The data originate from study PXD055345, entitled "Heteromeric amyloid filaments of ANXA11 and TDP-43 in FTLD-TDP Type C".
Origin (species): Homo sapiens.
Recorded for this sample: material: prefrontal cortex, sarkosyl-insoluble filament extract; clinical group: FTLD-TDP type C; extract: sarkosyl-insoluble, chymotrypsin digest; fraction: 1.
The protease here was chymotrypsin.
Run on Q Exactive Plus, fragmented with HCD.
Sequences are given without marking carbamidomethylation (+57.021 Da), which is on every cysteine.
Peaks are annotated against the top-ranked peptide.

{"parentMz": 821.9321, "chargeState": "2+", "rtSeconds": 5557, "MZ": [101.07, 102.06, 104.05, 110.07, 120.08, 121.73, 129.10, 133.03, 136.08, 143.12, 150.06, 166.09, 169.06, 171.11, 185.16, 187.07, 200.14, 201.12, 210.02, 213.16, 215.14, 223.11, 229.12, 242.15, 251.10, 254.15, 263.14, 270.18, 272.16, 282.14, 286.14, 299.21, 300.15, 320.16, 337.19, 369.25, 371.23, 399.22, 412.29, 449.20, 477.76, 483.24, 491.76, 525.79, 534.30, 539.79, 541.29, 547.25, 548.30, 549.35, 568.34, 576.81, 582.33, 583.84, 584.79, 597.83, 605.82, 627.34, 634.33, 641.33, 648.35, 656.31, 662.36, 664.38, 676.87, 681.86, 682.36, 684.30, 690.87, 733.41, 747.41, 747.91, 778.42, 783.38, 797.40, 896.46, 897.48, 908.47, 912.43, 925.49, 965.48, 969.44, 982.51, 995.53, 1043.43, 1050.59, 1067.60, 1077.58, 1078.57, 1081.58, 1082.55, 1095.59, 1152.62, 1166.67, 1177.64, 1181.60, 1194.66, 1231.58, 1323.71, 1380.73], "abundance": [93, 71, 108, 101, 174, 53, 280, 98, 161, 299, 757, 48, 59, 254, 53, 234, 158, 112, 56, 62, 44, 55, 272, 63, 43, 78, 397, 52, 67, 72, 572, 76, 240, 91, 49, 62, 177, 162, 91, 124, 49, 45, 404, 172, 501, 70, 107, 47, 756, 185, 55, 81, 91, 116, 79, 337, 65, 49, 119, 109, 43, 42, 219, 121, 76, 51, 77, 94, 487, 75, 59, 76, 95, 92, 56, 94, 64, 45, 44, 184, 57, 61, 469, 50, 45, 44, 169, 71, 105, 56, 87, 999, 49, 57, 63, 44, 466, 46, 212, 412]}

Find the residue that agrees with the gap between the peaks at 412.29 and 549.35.
They sit 137.06 apart, and that matches histidine (H) (residue mass 137.06).

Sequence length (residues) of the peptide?
Its length is 15 residues.

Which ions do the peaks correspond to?
150.06 = y1 | 263.14 = y2 | 320.16 = y3 | 449.20 = y4 | 1231.58 = y11 | 200.14 = b2 | 299.21 = b3 | 412.29 = b4 | 549.35 = b5 | 664.38 = b6 | 778.42 = b7 | 925.49 = b8 | 982.51 = b9 | 491.76 = b9 2+ | 1095.59 = b10 | 548.30 = b10 2+ | 1194.66 = b11 | 597.83 = b11 2+ | 1323.71 = b12 | 662.36 = b12 2+ | 1380.73 = b13 | 690.87 = b13 2+ | 747.41 = b14 2+ | 908.47 = b8-NH3 | 965.48 = b9-NH3 | 1077.58 = b10-H2O | 1078.57 = b10-NH3 | 539.79 = b10-NH3 2+ | 1177.64 = b11-NH3 | 681.86 = b13-H2O 2+ | 682.36 = b13-NH3 2+ | 1067.60 = a10 | 1166.67 = a11 | 143.12 = internal-GI-CO | 169.06 = internal-EG-H2O | 171.11 = internal-GI | 185.16 = internal-VI-CO | 187.07 = internal-EG | 201.12 = internal-VE-CO | 213.16 = internal-VI | 229.12 = internal-VE | 270.18 = internal-GIV | 282.14 = internal-EGL-H2O | 286.14 = internal-VEG | 300.15 = internal-EGL | 399.22 = internal-GIVE | 102.06 = imm(E) | 104.05 = imm(M) | 110.07 = imm(H) | 120.08 = imm(F) | 747.91 = b14 2+ 13C

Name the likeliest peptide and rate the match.
- AKVIHDNFGIVEGLM - 98%